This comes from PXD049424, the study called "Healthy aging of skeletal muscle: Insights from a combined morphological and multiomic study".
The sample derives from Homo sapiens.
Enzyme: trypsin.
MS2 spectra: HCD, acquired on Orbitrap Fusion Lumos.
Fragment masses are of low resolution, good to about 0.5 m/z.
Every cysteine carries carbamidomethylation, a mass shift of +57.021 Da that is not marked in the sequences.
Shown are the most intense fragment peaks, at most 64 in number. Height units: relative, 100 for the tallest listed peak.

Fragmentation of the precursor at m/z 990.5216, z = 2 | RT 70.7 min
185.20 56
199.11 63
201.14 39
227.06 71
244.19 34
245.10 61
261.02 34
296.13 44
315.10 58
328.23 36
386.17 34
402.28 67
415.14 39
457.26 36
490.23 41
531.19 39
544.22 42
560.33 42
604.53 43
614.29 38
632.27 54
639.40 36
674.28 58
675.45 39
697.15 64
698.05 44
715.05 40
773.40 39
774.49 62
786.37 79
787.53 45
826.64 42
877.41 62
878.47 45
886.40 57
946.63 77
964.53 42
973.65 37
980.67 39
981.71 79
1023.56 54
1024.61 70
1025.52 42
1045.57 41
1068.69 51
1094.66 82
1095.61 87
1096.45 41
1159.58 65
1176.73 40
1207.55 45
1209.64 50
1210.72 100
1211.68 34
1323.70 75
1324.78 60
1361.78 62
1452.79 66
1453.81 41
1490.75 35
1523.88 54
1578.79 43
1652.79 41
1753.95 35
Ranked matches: no peptide assigned
Neutral mass: 1979.029 Da